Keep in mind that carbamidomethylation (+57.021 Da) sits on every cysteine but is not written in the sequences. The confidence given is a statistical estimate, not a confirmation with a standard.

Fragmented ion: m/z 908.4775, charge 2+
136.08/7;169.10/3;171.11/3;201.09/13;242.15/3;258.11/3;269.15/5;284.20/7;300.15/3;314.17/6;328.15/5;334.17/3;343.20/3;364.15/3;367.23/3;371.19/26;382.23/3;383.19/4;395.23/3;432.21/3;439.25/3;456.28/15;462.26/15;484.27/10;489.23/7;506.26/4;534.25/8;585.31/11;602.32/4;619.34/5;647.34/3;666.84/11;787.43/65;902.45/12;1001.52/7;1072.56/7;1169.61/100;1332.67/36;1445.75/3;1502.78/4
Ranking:
#1 AELGIYPAVDPLDSISR 99%
Modifications: none | Monoisotopic mass: 1814.9414 Da | Mass error: -0.5 ppm | Precursor neutral mass: 1814.940 Da | Peptide ends: one end was not made by the enzyme | Residues the ladder does not order: A1-E2, P11-D13, S14-R17
Peak identities: imm(Y) 136.08 | int(PA) 169.10 | int(LG) 171.11 | b2 201.09 | int(LGI) 284.20 | int(ELG) 300.15 | b3 314.17 | int(GIY) 334.17 | a4 343.20 | b4 371.19 | int(PAVD) 383.19 | a5 456.28 | y4 462.26 | b5 484.27 | y11^2 585.31 | a6 619.34 | b6 647.34 | y12^2 666.84 | y7 787.43 | y8 902.45 | y9 1001.52 | y10 1072.56 | y11 1169.61 | y12 1332.67 | y13 1445.75 | y14 1502.78

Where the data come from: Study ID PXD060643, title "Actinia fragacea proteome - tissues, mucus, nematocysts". This sample is of Actinia fragacea origin. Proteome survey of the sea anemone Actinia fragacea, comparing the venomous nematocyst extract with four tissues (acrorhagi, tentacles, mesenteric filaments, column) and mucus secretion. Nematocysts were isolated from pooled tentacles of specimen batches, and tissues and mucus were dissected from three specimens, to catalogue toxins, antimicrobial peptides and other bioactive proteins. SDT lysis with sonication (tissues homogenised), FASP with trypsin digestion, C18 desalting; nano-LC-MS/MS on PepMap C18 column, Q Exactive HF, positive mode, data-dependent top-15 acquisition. Peptides were generated by digestion with trypsin. Acquisition was done on Q Exactive HF.